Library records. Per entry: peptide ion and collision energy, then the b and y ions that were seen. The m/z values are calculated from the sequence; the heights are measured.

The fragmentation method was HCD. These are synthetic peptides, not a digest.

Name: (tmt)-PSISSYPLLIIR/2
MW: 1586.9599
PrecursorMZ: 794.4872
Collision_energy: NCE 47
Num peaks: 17
175.119 100 y1
288.203 17 y2
327.223 4 b1
401.287 8 y3
414.255 55 b2
514.371 7 y4
527.339 23 b3
614.371 27 b4
701.403 68 b5
724.508 17 y6
864.466 60 b6
961.519 7 b7
974.603 4 y8
1061.635 9 y9
1074.603 12 b8
1174.719 4 y10
1413.855 5 b11

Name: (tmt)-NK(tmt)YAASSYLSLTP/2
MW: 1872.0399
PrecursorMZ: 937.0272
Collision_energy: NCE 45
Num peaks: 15
116.071 30 y1
217.118 17 y2
344.213 12 b1
547.324 90 b6²⁺
590.840 100 b7²⁺
672.372 27 b8²⁺
701.471 15 b2
728.914 5 b9²⁺
772.430 2 b10²⁺
864.534 15 b3
935.571 16 b4
1006.609 11 b5
1093.641 10 b6
1180.673 12 b7
1343.736 4 b8

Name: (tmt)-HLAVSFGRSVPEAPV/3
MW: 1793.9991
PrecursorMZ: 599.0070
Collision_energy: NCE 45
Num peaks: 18
118.086 2 y1
215.139 100 y2
240.660 2 b2²⁺
276.179 2 b3²⁺
286.176 9 y3
367.229 34 b1
369.229 8 b5²⁺
480.313 16 b2
549.325 12 b8²⁺
551.350 16 b3
592.841 8 b9²⁺
642.375 4 b10²⁺
650.419 7 b4
690.901 2 b11²⁺
737.451 5 b5
755.422 9 b12²⁺
884.519 3 b6
941.541 3 b7

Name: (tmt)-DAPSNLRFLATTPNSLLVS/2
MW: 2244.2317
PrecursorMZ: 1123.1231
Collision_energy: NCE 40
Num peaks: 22
205.118 5 y2
345.197 100 b1
416.234 41 b2
513.287 4 b3
600.319 4 b4
622.353 7 b9²⁺
657.872 7 b10²⁺
708.396 9 b11²⁺
714.362 15 b5
758.920 20 b12²⁺
807.446 3 b13²⁺
827.446 7 b6
864.468 44 b14²⁺
907.984 39 b15²⁺
951.028 9 y18²⁺
964.526 9 b16²⁺
983.547 3 b7
1021.068 2 b17²⁺
1130.616 1 b8
1243.700 1 b9
1314.737 2 b10
1415.784 1 b11

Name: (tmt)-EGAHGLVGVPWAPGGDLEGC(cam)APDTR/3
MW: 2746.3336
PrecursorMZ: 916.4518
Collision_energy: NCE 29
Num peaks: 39
175.119 2 y1
276.167 42 y2
312.669 14 b4²⁺
341.180 71 b5²⁺
359.213 1 b1
397.722 41 b6²⁺
416.234 1 b2
447.256 21 b7²⁺
475.766 82 b8²⁺
487.271 7 b3
488.246 8 y4
525.301 28 b9²⁺
559.283 5 y5
573.827 4 b10²⁺
624.330 9 b4
666.867 4 b11²⁺
672.796 21 y13²⁺
681.352 13 b5
702.385 9 b12²⁺
708.315 7 y14²⁺
719.314 3 y6
776.336 20 y7
794.436 16 b6
849.881 6 y16²⁺
893.504 14 b7
905.378 10 y8
950.526 38 b8
1018.462 19 y9
1049.594 66 b9
1133.489 4 y10
1190.511 6 y11
1247.532 12 y12
1332.726 4 b11
1344.585 100 y13
1403.763 6 b12
1415.622 16 y14
1601.701 5 y15
1698.754 32 y16
1854.844 1 y18

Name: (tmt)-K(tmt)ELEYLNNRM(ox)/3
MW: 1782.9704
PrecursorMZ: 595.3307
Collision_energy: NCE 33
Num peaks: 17
166.053 19 y1
294.218 17 b1²⁺
358.739 82 b2²⁺
415.281 39 b3²⁺
436.197 3 y3
479.802 100 b4²⁺
550.240 6 y4
561.334 91 b5²⁺
587.428 5 b1
617.876 49 b6²⁺
663.324 7 y5
674.897 51 b7²⁺
731.919 34 b8²⁺
826.388 10 y6
955.430 5 y7
958.597 3 b4
1068.514 3 y8

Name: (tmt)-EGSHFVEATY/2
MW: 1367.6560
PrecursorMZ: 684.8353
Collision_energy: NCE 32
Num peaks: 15
182.081 8 y1
283.129 12 y2
359.213 2 b1
394.200 100 b5²⁺
416.234 2 b2
443.735 47 b6²⁺
503.266 15 b3
508.256 82 b7²⁺
543.775 32 b8²⁺
594.298 4 b9²⁺
640.325 81 b4
787.394 33 b5
886.462 16 b6
1015.505 13 b7
1086.542 4 b8

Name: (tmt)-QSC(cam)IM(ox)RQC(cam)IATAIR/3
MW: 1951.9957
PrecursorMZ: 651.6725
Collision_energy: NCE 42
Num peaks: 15
175.119 100 y1
288.203 6 y2
358.229 27 b1
359.240 9 y3
445.261 18 b2
460.288 9 y4
531.325 26 y5
544.803 6 y9²⁺
575.289 3 b7²⁺
605.291 36 b3
644.409 13 y6
655.304 4 b8²⁺
718.376 15 b4
804.440 14 y7
932.498 11 y8

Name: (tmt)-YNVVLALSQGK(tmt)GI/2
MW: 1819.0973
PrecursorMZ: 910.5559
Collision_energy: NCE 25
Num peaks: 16
393.234 21 b1
507.276 17 b2
603.403 20 y4
606.345 37 b3
705.413 44 b4
731.461 12 y5
816.498 100 b11²⁺
818.497 90 b5
845.009 19 b12²⁺
889.534 45 b6
931.577 36 y7
1002.619 76 b7
1089.651 12 b8
1115.699 28 y9
1214.767 18 y10
1217.709 9 b9

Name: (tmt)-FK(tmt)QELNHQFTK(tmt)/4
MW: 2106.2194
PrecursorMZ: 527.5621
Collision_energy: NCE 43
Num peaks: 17
239.165 2 y2²⁺
367.752 11 b2²⁺
376.276 55 y1
377.239 6 b1
431.781 23 b3²⁺
445.258 1 y5²⁺
452.599 17 b7³⁺
477.323 69 y2
495.286 4 b8³⁺
496.302 100 b4²⁺
552.845 37 b5²⁺
609.866 85 b6²⁺
624.392 49 y3
678.395 4 b7²⁺
752.450 7 y4
991.598 4 b4
1218.725 4 b6

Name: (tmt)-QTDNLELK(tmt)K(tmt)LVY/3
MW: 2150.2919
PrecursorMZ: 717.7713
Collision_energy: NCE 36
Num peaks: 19
182.081 6 y1
358.229 41 b1
459.276 13 b2
554.878 10 y5²⁺
574.303 100 b3
611.420 37 y6²⁺
675.942 13 y7²⁺
688.346 40 b4
700.911 34 b8²⁺
732.484 11 y8²⁺
751.492 32 y4
789.505 66 y9²⁺
847.019 11 y10²⁺
897.542 47 y11²⁺
930.473 51 b6
1043.557 22 b7
1108.749 13 y5
1221.833 17 y6
1350.876 9 y7

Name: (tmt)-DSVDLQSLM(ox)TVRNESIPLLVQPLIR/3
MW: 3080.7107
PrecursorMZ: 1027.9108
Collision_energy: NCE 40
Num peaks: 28
175.119 47 y1
288.203 6 y2
345.197 37 b1
432.229 24 b2
498.340 26 y4
531.298 13 b3
626.398 10 y5
646.325 100 b4
725.467 11 y6
759.409 29 b5
824.499 4 y14²⁺
838.551 10 y7
874.033 33 y15²⁺
887.467 31 b6
924.557 10 y16²⁺
951.635 7 y8
960.980 8 b15²⁺
974.499 25 b7
1017.522 13 b16²⁺
1048.688 84 y9
1087.583 13 b8
1122.591 7 b18²⁺
1161.772 12 y10
1179.133 4 b19²⁺
1218.704 3 y21²⁺
1248.804 29 y11
1377.846 9 y12
1491.889 14 y13

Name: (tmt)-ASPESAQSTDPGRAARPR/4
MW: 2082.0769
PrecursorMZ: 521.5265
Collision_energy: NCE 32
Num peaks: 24
175.119 1 y1
272.172 2 y2
294.179 40 y8³⁺
301.207 3 b1
366.204 1 y10³⁺
388.239 32 b2
395.215 5 y11³⁺
437.901 12 y12³⁺
440.765 100 y8²⁺
461.580 13 y13³⁺
490.590 12 y14³⁺
498.278 4 y9²⁺
548.802 18 y10²⁺
565.956 1 y16³⁺
592.318 83 y11²⁺
614.335 46 b4
656.347 57 y12²⁺
691.866 17 y13²⁺
701.367 35 b5
735.382 21 y14²⁺
772.404 23 b6
799.903 2 y15²⁺
900.462 3 b7
1203.569 8 b10